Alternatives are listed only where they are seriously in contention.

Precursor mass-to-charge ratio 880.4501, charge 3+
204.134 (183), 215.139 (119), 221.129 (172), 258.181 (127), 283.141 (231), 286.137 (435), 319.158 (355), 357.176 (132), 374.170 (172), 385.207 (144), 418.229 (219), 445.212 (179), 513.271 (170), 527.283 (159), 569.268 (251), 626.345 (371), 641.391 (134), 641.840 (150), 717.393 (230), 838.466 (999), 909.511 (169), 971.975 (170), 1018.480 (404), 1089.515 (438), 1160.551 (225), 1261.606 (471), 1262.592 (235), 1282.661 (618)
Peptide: ADVVAGLAPGQSQALTAADADWLVDGK
Confidence in the match: high, 99%
Lower-ranked matches: none found
Modifications: none; Elemental formula: C115H183N31O40; Theoretical neutral mass: 2638.3239 Da; Share of listed intensity explained: 58%
Fragment assignments: 1261.606 -> y12 | 1089.515 -> y10 | 286.137 -> b3 | 1018.480 -> y9 | 626.345 -> b7 | 319.158 -> y3 | 569.268 -> int. PGQSQA | 283.141 -> int. PGQ | 717.393 -> y6 | 1160.551 -> y11 | 418.229 -> y4 | 204.134 -> y2 | 513.271 -> b6 | 971.975 -> y19++ | 385.207 -> b4 | 215.139 -> int. LT

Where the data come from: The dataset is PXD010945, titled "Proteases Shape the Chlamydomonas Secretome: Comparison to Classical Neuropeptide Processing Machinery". Sample from Chlamydomonas reinhardtii. The sample: material: soluble secretome of mating gametes; extract: SDS-PAGE gel slice, tryptic digest. Proteolysis was carried out with trypsin. Instrument = Orbitrap Fusion.